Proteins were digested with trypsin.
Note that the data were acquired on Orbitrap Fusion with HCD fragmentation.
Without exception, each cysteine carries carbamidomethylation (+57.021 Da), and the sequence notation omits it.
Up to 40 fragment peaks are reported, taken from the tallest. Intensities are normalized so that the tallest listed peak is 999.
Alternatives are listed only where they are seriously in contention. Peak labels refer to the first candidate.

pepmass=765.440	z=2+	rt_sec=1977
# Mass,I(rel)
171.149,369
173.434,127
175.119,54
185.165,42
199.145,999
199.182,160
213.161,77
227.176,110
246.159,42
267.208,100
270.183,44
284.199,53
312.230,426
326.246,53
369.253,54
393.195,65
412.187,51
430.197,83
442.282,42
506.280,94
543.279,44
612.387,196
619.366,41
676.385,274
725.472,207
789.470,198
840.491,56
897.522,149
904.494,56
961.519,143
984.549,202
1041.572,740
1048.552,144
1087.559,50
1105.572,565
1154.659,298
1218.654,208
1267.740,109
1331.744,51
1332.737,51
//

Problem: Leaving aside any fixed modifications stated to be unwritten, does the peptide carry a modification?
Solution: Yes, the following: oxidation on M13.

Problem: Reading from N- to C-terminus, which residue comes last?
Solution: Arginine [R].

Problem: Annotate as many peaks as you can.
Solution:
y1 +R: 175.119
y2 +A: 246.159
y3 +M(ox): 393.195
y4 +I: 506.280
y5 +L: 619.366
y6 +G: 676.385
y7 +I: 789.470
y8 +D: 904.494
y9 +G: 961.519
y10 +S: 1048.552
y11 +G: 1105.572
y12 +L: 1218.654
y13 +I: 1331.744
b2 +VV: 199.145
b3 +I: 312.230
y4-CH4SO: 442.282
y6-CH4SO: 612.387
y7-CH4SO: 725.472
y9-CH4SO: 897.522
y10-CH4SO: 984.549
y11-CH4SO: 1041.572
y11-H2O: 1087.559
y12-CH4SO: 1154.659
y13-CH4SO: 1267.740
a2: 171.149
int(VI-CO): 185.165
int(IL-CO): 199.182
int(VI): 213.161
int(IL): 227.176
int(ILG): 284.199
int(VIL): 326.246
y13 isotope: 1332.737

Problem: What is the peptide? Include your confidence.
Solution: VVILGSGDIGLIM(ox)AR, secure

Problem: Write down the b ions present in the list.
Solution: b2 and b3.

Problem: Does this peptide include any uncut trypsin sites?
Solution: Zero.